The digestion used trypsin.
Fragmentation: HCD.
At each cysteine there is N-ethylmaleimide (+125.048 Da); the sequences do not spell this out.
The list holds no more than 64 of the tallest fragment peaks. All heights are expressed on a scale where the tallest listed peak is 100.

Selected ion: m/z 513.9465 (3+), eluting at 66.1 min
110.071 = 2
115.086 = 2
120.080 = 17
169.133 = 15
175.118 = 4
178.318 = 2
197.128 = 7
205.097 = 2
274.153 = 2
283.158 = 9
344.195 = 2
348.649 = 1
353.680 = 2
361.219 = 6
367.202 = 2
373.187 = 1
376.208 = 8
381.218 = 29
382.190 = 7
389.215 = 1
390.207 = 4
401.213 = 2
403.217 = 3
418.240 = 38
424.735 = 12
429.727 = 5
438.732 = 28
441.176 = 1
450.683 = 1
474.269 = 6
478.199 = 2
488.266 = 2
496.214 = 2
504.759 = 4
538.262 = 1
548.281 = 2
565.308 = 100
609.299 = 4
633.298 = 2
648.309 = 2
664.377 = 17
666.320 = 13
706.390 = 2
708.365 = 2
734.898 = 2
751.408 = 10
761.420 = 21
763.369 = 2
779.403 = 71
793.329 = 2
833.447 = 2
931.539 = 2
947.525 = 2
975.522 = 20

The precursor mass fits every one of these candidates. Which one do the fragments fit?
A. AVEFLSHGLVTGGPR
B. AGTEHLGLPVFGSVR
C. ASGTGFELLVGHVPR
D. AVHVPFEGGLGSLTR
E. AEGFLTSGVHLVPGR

B fits best. The counts of b and y ions that match are 2 for A, 18 for B, 5 for C, 2 for D and 3 for E.

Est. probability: 0.99
Labelled peaks: y5 = 565.308 | b8 = 779.403 | y4 = 418.240 | y7(2+) = 381.218 | b9(2+) = 438.732 | b10 = 975.522 | y6 = 664.377 | imm(F) = 120.080 | internal PV-28 = 169.133 | b7 = 666.320 | a8 = 751.408 | y5(2+) = 283.158 | internal PV = 197.128 | y3 = 361.219 | b9-18(2+) = 429.727 | b6 = 609.299 | y1 = 175.118 | b8(2+) = 390.207 | b10(2+) = 488.266 | y5-17 = 548.281 | b7-18 = 648.309 | y9 = 931.539 | y14(2+) = 734.898 | imm(H) = 110.071 | a10 = 947.525 | b5 = 496.214 | internal FG = 205.097 | y5-18(2+) = 274.153 | b5-18 = 478.199 | y3-17 = 344.195 | y13(2+) = 706.390 | y4-17 = 401.213